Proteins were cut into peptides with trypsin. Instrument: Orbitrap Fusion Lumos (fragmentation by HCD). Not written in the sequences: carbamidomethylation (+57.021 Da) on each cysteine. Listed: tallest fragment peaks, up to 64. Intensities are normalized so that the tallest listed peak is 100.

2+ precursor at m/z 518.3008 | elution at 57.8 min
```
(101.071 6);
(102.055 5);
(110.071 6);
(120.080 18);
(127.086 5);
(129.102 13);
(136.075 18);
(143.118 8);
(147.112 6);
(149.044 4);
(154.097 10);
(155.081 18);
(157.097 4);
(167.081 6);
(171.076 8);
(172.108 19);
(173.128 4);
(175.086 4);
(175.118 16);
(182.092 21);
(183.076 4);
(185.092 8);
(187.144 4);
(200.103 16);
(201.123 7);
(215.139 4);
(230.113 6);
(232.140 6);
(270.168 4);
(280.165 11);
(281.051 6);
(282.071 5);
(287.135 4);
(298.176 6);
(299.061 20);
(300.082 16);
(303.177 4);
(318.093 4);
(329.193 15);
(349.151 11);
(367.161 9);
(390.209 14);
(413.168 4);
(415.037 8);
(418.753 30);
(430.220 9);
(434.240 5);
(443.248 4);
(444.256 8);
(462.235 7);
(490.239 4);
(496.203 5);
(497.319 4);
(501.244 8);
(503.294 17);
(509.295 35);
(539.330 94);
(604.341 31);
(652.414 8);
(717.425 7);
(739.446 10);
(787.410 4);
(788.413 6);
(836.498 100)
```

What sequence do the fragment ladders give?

For the precursor at m/z 518.3008 in charge state 2+, the neutral mass is 1034.587 Da.

y ions read from the C-terminal end; the starting point is water plus a proton (19.018):
y1 175.118: +156.100 = R
y2 232.140: +57.022 = G
y3 329.193: +97.053 = P
y5 539.330: +210.137 = tentatively L/I + P, order unknown
y6 652.414: +113.084 = L/I
y7 739.446: +87.032 = S
y8 836.498: +97.052 = P
The gap from the last y ion to the whole peptide (MH+) is 199.10, which corresponds to tentatively A + Q, order unknown

From these steps alone: <199.10>PSL<210.137>PGR. L is written for L/I.

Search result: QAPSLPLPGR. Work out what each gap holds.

Gap 199.10 -> QA (199.096)
Gap 210.137 -> PL (210.137)
Whole peptide: calculated 1034.587 Da, measured 1034.587.

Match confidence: almost certain
Assigned peaks: 175.118 [y1+]; 232.140 [y2+]; 329.193 [y3+]; 539.330 [y5+]; 270.168 [y5++]; 652.414 [y6+]; 739.446 [y7+]; 836.498 [y8+]; 418.753 [y8++]; 200.103 [b2+]; 182.092 [b2-H2O+]; 183.076 [b2-NH3+]; 367.161 [b4-NH3+]; 101.071 [a1+]; 172.108 [a2+]; 509.295 [precursor-H2O++]; 127.086 [PG-CO internal]; 155.081 [PG internal]; 157.097 [PS-CO internal]; 167.081 [PS-H2O internal]; 173.128 [SL-CO internal]; 185.092 [PS internal]; 201.123 [SL internal]; 280.165 [PSL-H2O internal]; 298.176 [PSL internal]